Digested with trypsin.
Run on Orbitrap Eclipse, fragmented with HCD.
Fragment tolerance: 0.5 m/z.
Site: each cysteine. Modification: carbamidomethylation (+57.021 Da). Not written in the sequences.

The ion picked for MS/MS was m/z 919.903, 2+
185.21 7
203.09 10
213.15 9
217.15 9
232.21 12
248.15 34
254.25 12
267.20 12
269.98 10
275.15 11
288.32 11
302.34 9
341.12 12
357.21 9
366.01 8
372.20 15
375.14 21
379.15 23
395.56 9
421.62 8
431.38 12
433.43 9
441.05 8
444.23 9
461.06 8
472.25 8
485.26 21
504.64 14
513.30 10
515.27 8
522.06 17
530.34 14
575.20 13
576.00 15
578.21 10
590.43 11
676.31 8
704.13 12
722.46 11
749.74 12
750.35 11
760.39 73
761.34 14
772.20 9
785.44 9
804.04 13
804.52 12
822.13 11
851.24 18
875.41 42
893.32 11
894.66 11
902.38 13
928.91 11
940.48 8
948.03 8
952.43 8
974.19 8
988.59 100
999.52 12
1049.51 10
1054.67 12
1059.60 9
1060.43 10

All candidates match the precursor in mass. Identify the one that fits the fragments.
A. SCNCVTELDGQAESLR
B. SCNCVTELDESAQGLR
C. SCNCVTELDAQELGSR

Answer: A

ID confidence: secure
Explained peaks: 248.15 (b2); 288.32 (y2); 357.21 (y3-H2O); 375.14 (y3); 522.06 (b4); 575.20 (y5); 704.13 (b6-H2O); 760.39 (y7); 761.34 (y7 13C); 851.24 (b7); 875.41 (y8); 988.59 (y9)